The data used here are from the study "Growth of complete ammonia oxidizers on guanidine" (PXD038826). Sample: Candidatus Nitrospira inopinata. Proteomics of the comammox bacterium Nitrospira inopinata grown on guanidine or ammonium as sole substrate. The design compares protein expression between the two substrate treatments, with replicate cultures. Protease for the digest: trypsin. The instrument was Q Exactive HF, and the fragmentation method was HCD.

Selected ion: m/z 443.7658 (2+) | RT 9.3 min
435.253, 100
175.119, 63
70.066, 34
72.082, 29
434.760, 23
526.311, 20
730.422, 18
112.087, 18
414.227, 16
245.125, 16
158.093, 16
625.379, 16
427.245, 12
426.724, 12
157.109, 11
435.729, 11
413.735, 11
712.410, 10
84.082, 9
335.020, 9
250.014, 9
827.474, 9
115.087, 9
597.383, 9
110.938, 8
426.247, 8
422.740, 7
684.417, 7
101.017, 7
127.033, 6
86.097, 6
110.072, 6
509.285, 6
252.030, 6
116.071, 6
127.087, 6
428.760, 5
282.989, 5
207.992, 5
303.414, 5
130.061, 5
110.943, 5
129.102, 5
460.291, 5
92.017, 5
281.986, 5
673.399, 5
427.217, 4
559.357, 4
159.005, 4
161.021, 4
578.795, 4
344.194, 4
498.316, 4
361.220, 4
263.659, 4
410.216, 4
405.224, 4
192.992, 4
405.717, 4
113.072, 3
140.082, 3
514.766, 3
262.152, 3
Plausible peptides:
1) RGNVVVSR (prob. 99%)
Elemental formula: C36H67N15O11 | Calculated monoisotopic mass: 885.5144 Da | Precursor error: +2.9 ppm | Intensity explained: 60% | Bond coverage: 7 of 7 | Species: Candidatus Nitrospira | Residues the ladder does not order: none
Fragment annotation:
- imm(V), 72.082
- imm(R-NH3), 112.087
- y1-H2O, 157.109
- y1-NH3, 158.093
- y1, 175.119
- y2-NH3, 245.125
- y2, 262.152
- b5++, 263.659
- y3-NH3, 344.194
- y3, 361.220
- b4-NH3, 410.216
- b4, 427.245
- parent-H2O++, 434.760
- parent-NH3++, 435.253
- y4, 460.291
- a5, 498.316
- b5-NH3, 509.285
- b5, 526.311
- y5, 559.357
- a6, 597.383
- b6, 625.379
- y6, 673.399
- a7, 684.417
- b7, 712.410
- y7, 730.422